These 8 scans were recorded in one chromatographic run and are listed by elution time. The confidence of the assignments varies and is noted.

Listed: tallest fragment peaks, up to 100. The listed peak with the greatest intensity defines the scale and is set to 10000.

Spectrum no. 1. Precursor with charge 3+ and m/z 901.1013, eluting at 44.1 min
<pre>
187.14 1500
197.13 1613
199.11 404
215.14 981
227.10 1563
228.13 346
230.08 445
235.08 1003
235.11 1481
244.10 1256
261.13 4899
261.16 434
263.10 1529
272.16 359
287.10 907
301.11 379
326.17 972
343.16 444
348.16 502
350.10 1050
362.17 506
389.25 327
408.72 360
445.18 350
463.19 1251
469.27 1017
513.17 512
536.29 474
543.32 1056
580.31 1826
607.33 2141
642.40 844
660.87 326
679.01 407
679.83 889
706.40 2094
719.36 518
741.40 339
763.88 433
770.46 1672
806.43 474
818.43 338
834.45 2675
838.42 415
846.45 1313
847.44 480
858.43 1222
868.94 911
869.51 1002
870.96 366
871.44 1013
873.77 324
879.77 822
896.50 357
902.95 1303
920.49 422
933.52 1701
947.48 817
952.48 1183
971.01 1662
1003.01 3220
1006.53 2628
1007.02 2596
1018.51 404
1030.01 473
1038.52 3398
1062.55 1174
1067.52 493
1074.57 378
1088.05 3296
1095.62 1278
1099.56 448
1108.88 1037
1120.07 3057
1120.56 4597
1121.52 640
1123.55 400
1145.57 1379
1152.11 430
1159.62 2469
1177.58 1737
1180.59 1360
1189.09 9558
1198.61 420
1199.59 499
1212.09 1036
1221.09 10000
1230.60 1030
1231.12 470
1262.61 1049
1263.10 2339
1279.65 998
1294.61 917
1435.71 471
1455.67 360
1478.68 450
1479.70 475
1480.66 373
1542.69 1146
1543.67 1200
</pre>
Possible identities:
1) IM(+15.99)SDYATVERDTGSPEVQVAM(+15.99)LTR (0.99)
Share of listed intensity explained: 64% | Source protein: Small ribosomal subunit protein uS15 (rpsO, Q0RDT0)
Identified fragments: 197.13: b2-CH4SO; 261.13: b2; 272.16: internal ATV; 326.17: internal PEV; 348.16: b3; 350.10: internal M(+15.99)SD; 389.25: y3; 408.72: y7-H2O²⁺; 445.18: b4-H2O; 463.19: b4; 513.17: internal M(+15.99)SDY; 536.29: y4; 543.32: y5-CH4SO; 580.31: y10²⁺; 607.33: y5; 642.40: y6-CH4SO; 706.40: y6; 806.43: y15-CH4SO²⁺; 834.45: y7; 838.42: y15²⁺; 879.77: precursor-CH4SO³⁺; 902.95: y16²⁺; 920.49: y17-CH4SO²⁺; 933.52: y8; 952.48: y17²⁺; 971.01: y18-CH4SO²⁺; 1003.01: y18²⁺; 1006.53: y19-CH4SO²⁺; 1030.01: y19-NH3²⁺; 1038.52: y19²⁺; 1062.55: y9; 1088.05: y20-CH4SO²⁺; 1095.62: y10-CH4SO; 1120.07: y20²⁺; 1145.57: y21-CH4SO²⁺; 1159.62: y10; 1177.58: y21²⁺; 1189.09: y22-CH4SO²⁺; 1212.09: y22-H2O²⁺; 1221.09: y22²⁺; 1262.61: y23-CH4SO²⁺; 1263.10: y23-CH4SO²⁺ isotope; 1294.61: y23²⁺; 1455.67: b13; 1478.68: b14-CH4SO; 1542.69: b14

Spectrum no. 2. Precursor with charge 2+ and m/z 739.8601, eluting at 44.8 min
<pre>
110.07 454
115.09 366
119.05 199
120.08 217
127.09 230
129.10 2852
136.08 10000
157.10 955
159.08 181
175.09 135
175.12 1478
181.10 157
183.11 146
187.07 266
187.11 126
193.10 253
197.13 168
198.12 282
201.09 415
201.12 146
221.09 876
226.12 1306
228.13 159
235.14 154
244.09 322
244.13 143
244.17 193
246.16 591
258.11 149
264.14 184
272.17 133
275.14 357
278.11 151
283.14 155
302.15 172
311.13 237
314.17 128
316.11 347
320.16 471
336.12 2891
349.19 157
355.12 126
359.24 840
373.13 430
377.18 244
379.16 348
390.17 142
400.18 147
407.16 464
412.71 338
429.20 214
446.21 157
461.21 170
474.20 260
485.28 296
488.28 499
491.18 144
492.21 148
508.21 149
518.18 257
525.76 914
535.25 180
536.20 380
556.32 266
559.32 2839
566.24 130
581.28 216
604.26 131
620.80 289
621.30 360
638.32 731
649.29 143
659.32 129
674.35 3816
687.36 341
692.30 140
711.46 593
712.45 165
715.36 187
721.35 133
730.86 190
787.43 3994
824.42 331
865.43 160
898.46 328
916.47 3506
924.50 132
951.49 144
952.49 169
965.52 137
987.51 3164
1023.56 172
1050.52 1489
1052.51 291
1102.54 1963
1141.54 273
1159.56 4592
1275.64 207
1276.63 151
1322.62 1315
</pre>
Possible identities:
1) GVYGDAEIDAELAR (0.99)
Share of listed intensity explained: 75% | Source protein: Aminopeptidase N (FRAAL1858, Q0RPM3)
Identified fragments: 129.10: a2; 136.08: imm(Y); 157.10: b2; 159.08: internal DA-CO; 175.12: y1; 187.07: internal DA; 193.10: internal YG-CO; 201.09: internal AE; 221.09: internal YG; 244.09: internal GDA; 246.16: y2; 302.15: b3-H2O; 314.17: internal AEI; 316.11: internal DAE; 320.16: b3; 336.12: internal YGD; 349.19: a4; 359.24: y3; 373.13: internal GDAE; 377.18: b4; 407.16: internal YGDA; 429.20: internal DAEI; 474.20: b5-H2O; 488.28: y4; 492.21: b5; 559.32: y5; 674.35: y6; 730.86: precursor-H2O²⁺; 787.43: y7; 898.46: y8-H2O; 916.47: y8; 987.51: y9; 1102.54: y10; 1159.56: y11; 1322.62: y12

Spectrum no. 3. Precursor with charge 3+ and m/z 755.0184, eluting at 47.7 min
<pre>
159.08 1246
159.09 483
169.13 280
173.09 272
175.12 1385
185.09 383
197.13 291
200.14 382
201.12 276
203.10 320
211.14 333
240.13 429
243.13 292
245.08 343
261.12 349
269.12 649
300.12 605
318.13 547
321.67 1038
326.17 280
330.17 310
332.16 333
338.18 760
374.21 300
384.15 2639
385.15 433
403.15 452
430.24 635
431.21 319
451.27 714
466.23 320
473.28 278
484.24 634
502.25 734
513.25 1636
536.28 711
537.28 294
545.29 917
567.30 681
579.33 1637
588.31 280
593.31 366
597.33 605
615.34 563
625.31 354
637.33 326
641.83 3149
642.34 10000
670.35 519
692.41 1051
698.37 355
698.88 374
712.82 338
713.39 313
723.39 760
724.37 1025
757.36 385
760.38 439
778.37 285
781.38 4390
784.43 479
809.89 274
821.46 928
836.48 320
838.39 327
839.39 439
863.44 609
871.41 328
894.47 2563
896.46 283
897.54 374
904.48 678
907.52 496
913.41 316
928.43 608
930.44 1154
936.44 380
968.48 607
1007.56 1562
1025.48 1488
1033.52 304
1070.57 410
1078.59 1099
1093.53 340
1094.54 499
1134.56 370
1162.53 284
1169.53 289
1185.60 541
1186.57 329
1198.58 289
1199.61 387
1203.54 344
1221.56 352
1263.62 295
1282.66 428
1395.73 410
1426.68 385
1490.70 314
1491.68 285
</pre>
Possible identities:
1) SAEDLEKYETEM(+15.99)ELQLYR (0.90)
Share of listed intensity explained: 14% | Source protein: Protein often found in Actinomycetes clustered with signal peptidase and/or RNaseHII (FRAAL5786, Q0RDP8)
Identified fragments: 159.08: b2; 175.12: y1; 338.18: y2; 403.15: b4; 451.27: y3; 579.33: y4; 692.41: y5; 809.89: y12²⁺; 821.46: y6; 936.44: b8; 968.48: y7; 1198.58: y9; 1426.68: y11-CH4SO; 1490.70: y11

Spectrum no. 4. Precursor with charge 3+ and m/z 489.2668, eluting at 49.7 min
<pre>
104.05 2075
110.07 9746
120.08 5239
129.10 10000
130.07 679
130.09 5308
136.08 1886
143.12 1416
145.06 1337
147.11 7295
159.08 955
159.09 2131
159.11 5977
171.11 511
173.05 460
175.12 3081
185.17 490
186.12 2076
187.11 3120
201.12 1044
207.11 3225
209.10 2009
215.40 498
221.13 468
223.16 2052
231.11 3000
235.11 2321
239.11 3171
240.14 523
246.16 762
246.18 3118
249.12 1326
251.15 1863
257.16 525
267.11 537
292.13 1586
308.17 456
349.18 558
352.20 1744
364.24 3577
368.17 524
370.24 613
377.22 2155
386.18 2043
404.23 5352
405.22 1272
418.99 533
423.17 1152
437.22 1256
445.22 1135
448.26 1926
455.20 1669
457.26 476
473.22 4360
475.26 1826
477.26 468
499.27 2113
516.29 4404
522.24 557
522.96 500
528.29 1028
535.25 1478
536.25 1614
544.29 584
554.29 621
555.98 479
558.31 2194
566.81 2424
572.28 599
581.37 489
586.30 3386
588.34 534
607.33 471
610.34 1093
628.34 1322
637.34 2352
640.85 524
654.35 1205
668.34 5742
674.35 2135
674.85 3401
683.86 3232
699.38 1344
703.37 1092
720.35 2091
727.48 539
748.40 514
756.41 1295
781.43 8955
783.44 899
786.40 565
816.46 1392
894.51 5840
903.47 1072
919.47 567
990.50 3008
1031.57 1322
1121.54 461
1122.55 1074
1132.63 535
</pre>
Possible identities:
1) VSFTHIIGYAMVK (0.99)
Share of listed intensity explained: 62% | Source protein: 2-oxoglutarate dehydrogenase, E1 component (SucA) (sucA, Q0RD67)
Identified fragments: 104.05: imm(M); 110.07: imm(H); 120.08: imm(F); 129.10: y1-H2O; 130.09: y1-NH3; 136.08: imm(Y); 143.12: internal IG-CO; 147.11: y1; 159.11: a2; 171.11: internal IG; 187.11: b2; 207.11: internal SF-CO; 221.13: internal FT-CO; 223.16: internal HI-CO; 231.11: internal FT-H2O; 235.11: internal SF; 239.11: internal TH; 246.18: y2; 249.12: internal FT; 251.15: internal HI; 292.13: internal GYA; 352.20: internal THI; 377.22: y3; 423.17: internal GYAM; 448.26: y4; 473.22: internal SFTH; 516.29: y9²⁺; 558.31: y10-NH3²⁺; 566.81: y10²⁺; 572.28: b5; 668.34: y6; 674.85: y12-H2O²⁺; 683.86: y12²⁺; 781.43: y7; 894.51: y8; 1031.57: y9; 1132.63: y10

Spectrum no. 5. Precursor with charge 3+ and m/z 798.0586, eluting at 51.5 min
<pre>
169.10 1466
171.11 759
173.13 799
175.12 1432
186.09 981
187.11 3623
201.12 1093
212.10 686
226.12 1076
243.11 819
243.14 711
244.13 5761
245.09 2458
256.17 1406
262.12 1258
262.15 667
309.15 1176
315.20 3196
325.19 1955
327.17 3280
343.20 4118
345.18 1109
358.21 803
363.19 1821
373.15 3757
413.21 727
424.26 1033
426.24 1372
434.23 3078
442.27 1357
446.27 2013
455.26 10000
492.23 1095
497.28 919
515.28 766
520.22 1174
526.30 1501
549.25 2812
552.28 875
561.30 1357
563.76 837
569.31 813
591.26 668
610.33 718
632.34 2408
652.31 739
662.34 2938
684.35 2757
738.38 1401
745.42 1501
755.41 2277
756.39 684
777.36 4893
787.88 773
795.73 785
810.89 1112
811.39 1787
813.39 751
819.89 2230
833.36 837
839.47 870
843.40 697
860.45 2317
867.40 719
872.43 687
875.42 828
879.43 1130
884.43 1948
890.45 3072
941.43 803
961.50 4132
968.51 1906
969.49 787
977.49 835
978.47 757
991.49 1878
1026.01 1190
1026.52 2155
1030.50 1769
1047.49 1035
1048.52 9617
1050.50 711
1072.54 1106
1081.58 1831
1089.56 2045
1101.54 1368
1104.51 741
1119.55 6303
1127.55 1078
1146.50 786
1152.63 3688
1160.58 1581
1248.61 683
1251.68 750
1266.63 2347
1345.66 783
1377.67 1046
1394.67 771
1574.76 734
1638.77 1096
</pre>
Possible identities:
1) KNPPDFNAYGQAQTDLADALSR (0.99)
Share of listed intensity explained: 18% | Source protein: UPF0182 protein FRAAL6027 (FRAAL6027, Q0RD23)
Identified fragments: 175.12: y1; 226.12: b2-NH3; 243.14: b2; 262.15: y2; 358.21: y3-NH3; 446.27: y4; 552.28: b5; 561.30: y5; 632.34: y6; 652.31: b12²⁺; 745.42: y7; 813.39: b7; 860.45: y8; 867.40: b8-NH3; 884.43: b8; 961.50: y9; 978.47: y18²⁺; 1047.49: b9; 1072.54: y10-NH3; 1089.56: y10; 1104.51: b10; 1160.58: y11; 1345.66: y13

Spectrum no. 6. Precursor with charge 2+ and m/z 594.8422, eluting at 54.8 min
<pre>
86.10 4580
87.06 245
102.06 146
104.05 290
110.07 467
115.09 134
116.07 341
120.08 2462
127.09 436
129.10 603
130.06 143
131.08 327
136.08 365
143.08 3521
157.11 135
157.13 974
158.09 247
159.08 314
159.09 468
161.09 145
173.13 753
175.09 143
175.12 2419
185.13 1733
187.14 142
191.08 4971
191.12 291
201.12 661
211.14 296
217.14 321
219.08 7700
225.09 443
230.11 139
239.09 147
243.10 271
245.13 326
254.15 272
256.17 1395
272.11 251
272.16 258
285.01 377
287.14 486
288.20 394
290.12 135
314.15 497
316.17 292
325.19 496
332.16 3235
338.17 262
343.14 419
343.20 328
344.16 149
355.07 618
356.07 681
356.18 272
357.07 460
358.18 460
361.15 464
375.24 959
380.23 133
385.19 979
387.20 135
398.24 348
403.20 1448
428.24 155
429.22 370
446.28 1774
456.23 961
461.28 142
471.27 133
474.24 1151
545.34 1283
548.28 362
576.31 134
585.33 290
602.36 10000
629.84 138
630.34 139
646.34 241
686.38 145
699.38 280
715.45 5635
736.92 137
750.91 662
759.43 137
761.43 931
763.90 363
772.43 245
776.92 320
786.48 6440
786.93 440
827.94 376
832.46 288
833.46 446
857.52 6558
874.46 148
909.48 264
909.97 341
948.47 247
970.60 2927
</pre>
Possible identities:
1) SMLAALGVASLR (0.99)
Share of listed intensity explained: 77% | Source protein: Glycine dehydrogenase (decarboxylating) (gcvP, Q0RBX3)
Identified fragments: 86.10: imm(L/I); 104.05: imm(M); 115.09: internal AA-CO; 131.08: internal AS-CO; 143.08: internal AA; 157.11: y1-H2O; 157.13: internal LA-CO; 158.09: y1-NH3; 159.08: internal AS; 173.13: internal SL-CO; 175.12: y1; 185.13: internal LA; 191.08: a2; 201.12: internal SL; 217.14: internal ML-CO; 219.08: b2; 245.13: internal ML; 254.15: internal ASL-H2O; 256.17: internal LAA; 272.16: internal ASL; 288.20: y2; 314.15: b3-H2O; 316.17: internal MLA; 332.16: b3; 385.19: b4-H2O; 387.20: internal MLAA; 403.20: b4; 446.28: y4; 456.23: b5-H2O; 474.24: b5; 545.34: y5; 585.33: y6-NH3; 602.36: y6; 715.45: y7; 786.48: y8; 857.52: y9; 970.60: y10

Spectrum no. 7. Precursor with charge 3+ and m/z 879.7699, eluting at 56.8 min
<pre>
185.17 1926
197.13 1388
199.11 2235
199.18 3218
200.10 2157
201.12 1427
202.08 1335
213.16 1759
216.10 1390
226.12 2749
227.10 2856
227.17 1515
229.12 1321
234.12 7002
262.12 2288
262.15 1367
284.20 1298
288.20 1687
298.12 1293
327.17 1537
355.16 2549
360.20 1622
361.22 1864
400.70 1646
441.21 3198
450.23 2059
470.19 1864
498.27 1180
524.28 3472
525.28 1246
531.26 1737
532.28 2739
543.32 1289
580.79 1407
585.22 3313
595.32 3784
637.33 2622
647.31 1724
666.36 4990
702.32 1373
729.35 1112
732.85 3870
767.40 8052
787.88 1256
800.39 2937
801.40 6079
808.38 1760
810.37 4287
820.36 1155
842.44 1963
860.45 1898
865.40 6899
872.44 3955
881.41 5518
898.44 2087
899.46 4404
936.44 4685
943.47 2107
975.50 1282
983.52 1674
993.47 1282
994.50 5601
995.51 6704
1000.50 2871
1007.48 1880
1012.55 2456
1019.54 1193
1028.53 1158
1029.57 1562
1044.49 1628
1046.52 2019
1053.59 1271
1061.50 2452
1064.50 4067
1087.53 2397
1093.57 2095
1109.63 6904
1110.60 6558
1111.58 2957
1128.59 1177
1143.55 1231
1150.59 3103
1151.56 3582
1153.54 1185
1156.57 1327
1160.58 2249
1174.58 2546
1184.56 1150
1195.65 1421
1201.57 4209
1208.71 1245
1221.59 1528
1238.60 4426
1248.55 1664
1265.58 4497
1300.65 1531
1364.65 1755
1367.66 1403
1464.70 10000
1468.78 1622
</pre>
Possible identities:
1) NFPQTNPVYVLVNSGAAGNM(+15.99)MQIR (0.50)
2) NFPQTNPVYVLVNSGAAGNMM(+15.99)QIR (0.50)
Source protein: DNA-directed RNA polymerase subunit beta' (rpoC, Q0RRS9)
Identified fragments (top candidate): 200.10: internal GAA; 216.10: internal SGA; 234.12: a2; 262.12: b2; 288.20: y2; 327.17: internal PQT; 441.21: internal PQTN; 637.33: internal PQTNPV; 702.32: b6; 801.40: y7-CH4SO; 808.38: y6; 865.40: y7; 872.44: y8-CH4SO; 881.41: b8-NH3; 898.44: b8; 936.44: y8; 943.47: y9-CH4SO; 1000.50: y10-CH4SO; 1007.48: y9; 1044.49: b9-NH3; 1061.50: b9; 1064.50: y10; 1087.53: y11-CH4SO; 1143.55: b10-NH3; 1160.58: b10; 1201.57: y12-CH4SO; 1248.55: y12-NH3; 1265.58: y12; 1300.65: y13-CH4SO; 1364.65: y13

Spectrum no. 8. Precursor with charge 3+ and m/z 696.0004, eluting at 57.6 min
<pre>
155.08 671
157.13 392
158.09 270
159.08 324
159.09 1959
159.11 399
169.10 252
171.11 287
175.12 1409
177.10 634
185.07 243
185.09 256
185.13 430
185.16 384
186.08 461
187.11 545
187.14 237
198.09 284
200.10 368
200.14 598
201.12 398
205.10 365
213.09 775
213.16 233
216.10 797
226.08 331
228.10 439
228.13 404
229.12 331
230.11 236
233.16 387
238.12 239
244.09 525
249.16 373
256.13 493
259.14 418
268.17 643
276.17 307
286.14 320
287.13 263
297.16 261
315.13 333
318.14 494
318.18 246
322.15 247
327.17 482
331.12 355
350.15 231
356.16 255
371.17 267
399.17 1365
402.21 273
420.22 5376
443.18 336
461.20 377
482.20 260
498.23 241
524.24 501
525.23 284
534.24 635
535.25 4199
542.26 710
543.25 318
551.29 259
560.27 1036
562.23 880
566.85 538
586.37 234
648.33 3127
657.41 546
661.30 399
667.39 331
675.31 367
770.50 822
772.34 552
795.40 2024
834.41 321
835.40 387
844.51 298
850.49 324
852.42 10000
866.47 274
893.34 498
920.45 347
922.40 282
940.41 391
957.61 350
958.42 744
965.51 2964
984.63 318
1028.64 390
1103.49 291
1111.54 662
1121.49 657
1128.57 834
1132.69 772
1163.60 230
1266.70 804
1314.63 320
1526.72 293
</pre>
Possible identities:
1) VSSASQPDWYIGFLDGSTR (0.99)
Share of listed intensity explained: 70% | Source protein: Cytochrome bc1 complex cytochrome b subunit (qcrB, Q0RFJ4)
Identified fragments: 158.09: y1-NH3; 159.08: internal SA; 159.09: imm(W); 159.11: a2; 169.10: b2-H2O; 171.11: internal IG; 175.12: y1; 177.10: internal GF-CO; 185.09: internal PD-CO; 187.11: b2; 198.09: internal SQ-H2O; 201.12: internal LD-CO; 205.10: internal GF; 213.09: internal PD; 216.10: internal SQ; 229.12: internal LD; 256.13: b3-H2O; 259.14: y2-NH3; 276.17: y2; 286.14: internal LDG; 287.13: internal ASQ; 318.18: internal IGF; 322.15: internal WY-CO; 327.17: b4-H2O; 350.15: internal WY; 399.17: internal PDW; 402.21: y4-H2O; 420.22: y4; 535.25: y5; 542.26: b6-H2O; 543.25: b6-NH3; 560.27: b6; 562.23: internal PDWY; 648.33: y6; 675.31: internal PDWYI; 772.34: b8; 795.40: y7; 834.41: y8-H2O; 835.40: y8-NH3; 852.42: y8; 958.42: b9; 965.51: y9; 1103.49: b10-H2O; 1111.54: y10-NH3; 1121.49: b10; 1128.57: y10; 1526.72: y13

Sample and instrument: Sample from Frankia alni ACN14a. Proteomic profiling of the nitrogen-fixing actinobacterium Frankia alni ACN14a to define proteins involved in its molecular dialogue with its actinorhizal plant host. Recorded for this sample: strain: ACN14a. Peptides were generated by digestion with trypsin. Acquisition was done on Q Exactive.